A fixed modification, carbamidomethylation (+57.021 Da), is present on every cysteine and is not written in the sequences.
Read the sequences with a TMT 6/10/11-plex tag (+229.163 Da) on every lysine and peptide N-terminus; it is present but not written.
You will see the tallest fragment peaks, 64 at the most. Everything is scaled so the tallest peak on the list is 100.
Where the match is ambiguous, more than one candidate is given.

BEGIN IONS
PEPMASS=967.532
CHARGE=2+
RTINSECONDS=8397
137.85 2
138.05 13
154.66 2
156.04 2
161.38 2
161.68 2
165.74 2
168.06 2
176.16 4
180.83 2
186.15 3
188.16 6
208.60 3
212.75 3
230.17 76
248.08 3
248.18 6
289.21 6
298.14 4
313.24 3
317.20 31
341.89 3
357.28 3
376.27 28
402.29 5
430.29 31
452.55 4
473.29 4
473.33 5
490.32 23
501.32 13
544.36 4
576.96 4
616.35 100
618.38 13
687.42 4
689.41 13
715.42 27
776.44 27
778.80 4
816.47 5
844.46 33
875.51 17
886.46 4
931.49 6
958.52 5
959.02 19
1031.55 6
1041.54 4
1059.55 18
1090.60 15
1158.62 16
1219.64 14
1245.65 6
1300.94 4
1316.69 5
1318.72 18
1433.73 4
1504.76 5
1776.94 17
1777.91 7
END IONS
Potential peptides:
1) SLADVESQVSAQNK (almost certain)
Calculated mass: 1933.0522 Da | Share of listed intensity explained: 83% | Bonds covered: 13 of 13 | Species: Homo sapiens
Interpreted peaks: intact tag 230.17, a1 289.21, b1 317.20, y1 376.27, a2 402.29, b2 430.29, y2-NH3 473.29, a3 473.33, y2 490.32, b3 501.32, b4 616.35, y3 618.38, a5 687.42, y4 689.41, b5 715.42, y5 776.44, a6 816.47, b6 844.46, y6 875.51, b7 931.49, p-H2O^2+ 958.52, p-NH3^2+ 959.02, a8 1031.55, b8-H2O 1041.54, b8 1059.55, y8 1090.60, b9 1158.62, y9 1219.64, b10 1245.65, b11 1316.69, y10 1318.72, y11 1433.73

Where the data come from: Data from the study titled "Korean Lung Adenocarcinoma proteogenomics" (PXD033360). The biological material was derived from Homo sapiens. Sample conditions: material: lung tissue; clinical group: never-smoker lung adenocarcinoma without EGFR or ALK alteration; extract: tryptic peptides, high-pH reversed-phase fraction, global proteome; fraction: 12. The digestion used trypsin. Mass spectrometer Q Exactive, fragmentation HCD.